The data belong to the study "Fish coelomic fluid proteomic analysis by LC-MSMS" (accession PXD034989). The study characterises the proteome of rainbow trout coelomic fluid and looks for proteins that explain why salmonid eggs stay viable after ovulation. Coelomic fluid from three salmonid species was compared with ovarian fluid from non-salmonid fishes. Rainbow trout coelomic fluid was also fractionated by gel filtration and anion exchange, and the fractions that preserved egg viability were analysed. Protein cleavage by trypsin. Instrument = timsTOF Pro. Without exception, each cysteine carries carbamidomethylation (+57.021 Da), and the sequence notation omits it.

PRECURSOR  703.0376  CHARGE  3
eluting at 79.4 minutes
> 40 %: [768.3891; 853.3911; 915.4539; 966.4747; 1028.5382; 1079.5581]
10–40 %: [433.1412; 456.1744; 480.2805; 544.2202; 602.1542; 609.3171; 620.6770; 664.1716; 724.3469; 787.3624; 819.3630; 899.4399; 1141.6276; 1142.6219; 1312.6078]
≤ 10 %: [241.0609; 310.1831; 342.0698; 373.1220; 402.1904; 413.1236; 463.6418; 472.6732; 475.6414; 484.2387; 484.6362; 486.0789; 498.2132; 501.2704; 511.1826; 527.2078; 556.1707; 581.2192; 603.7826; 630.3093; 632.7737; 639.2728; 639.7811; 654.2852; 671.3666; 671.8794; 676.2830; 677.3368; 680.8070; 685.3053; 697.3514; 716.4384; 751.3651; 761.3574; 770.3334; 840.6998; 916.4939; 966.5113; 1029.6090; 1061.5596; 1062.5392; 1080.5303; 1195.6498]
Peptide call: KLPENDAFIIIEDEGLYK
Match confidence: 0.99
Chemical formula: C97H151N21O31
Theoretical neutral mass: 2106.0885 Da
Precursor error: +1.2 ppm
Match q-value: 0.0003
Observed mass: 2106.091 Da
Marked peaks: 966.47 (y8) | 915.45 (b8) | 853.39 (y7) | 1028.54 (b9) | 1079.56 (y9) | 768.39 (b7) | 724.35 (y6) | 1141.63 (b10) | 1142.62 (b10 iso1) | 456.17 (internal PEND) | 480.28 (y4) | 609.32 (y5) | 527.21 (internal PENDA) | 697.35 (b6) | 751.37 (b7-NH3) | 1062.54 (y9-NH3)